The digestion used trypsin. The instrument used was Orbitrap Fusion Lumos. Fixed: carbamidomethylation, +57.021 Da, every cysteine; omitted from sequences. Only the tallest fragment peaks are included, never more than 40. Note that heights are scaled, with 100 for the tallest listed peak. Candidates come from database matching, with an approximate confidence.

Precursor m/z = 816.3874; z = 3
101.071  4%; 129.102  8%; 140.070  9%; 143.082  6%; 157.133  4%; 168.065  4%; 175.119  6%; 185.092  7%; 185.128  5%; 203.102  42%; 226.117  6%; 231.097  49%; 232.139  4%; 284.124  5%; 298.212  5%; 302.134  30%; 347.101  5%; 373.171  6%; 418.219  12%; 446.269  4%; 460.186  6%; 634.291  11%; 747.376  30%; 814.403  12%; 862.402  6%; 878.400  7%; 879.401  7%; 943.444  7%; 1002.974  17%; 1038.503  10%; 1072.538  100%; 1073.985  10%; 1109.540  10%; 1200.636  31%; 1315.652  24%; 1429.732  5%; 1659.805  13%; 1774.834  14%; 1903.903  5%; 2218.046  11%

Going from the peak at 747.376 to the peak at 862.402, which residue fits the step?
The residue matching the gap of 115.026 is aspartate (D), residue mass 115.027.

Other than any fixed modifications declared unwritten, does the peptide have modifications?
No, none to report.

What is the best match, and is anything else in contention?
1. TEAAATQDCALDKPLDLSEWGR	0.99

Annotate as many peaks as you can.
m/z 101.071: imm(Q)
m/z 143.082: int. AA
m/z 157.133: int. AL-CO
m/z 175.119: y1
m/z 185.128: int. AL
m/z 203.102: a2
m/z 231.097: b2
m/z 232.139: y2
m/z 284.124: b3-H2O
m/z 302.134: b3
m/z 347.101: int. DCA
m/z 373.171: b4
m/z 418.219: y3
m/z 460.186: int. DCAL
m/z 634.291: y5
m/z 747.376: y6
m/z 862.402: y7
m/z 879.401: y15-NH3 2+
m/z 943.444: y16-NH3 2+
m/z 1072.538: y9
m/z 1200.636: y10
m/z 1315.652: y11
m/z 1659.805: y14
m/z 1774.834: y15